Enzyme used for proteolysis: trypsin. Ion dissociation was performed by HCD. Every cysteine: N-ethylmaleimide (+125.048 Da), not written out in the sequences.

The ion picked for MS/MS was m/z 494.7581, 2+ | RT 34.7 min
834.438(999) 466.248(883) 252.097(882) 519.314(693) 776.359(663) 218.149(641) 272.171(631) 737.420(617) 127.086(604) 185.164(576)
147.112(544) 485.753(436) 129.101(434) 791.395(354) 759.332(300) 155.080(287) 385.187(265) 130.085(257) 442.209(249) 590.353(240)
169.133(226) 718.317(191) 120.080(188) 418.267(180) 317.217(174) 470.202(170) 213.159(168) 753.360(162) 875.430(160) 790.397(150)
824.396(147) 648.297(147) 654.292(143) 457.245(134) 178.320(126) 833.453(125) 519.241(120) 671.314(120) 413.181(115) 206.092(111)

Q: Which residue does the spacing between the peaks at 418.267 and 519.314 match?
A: Between the peaks lies a gap of 101.047, matching threonine (T), for which the residue mass is 101.048.

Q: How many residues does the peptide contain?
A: The peptide has 10 residues.

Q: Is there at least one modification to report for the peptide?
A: Yes. To be listed: ammonia loss on N3.

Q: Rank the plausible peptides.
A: GPN(-nh3)FATTVAK (very likely)

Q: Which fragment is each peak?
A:
120.080 → Imm-F
127.086 → a2
129.101 → y1-H2O
130.085 → y1-NH3
147.112 → y1
155.080 → b2
218.149 → y2
252.097 → b3
317.217 → y3
413.181 → int PN(-nh3)FA
418.267 → y4
442.209 → a5
457.245 → y9-H2O(2+)
466.248 → y9(2+)
470.202 → b5
485.753 → p-H2O(2+)
519.314 → y5
590.353 → y6
654.292 → b7-H2O
737.420 → y7
753.360 → b8-H2O
824.396 → b9-H2O
834.438 → y8

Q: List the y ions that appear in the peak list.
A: y1, y2, y3, y4, y5, y6, y7, y8 and y9.

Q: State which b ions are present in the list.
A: b2, b3 and b5.

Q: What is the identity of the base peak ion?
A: The peak at m/z 834.438 is y8: the last 8 residues (NFATTVAK), charge 1+.

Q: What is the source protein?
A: phenylalanine--tRNA ligase (RHTO0S_01e08614g, A0A061AE55, Rhodotorula toruloides), residues 206 to 215 (other genes whose proteins hold it: 1).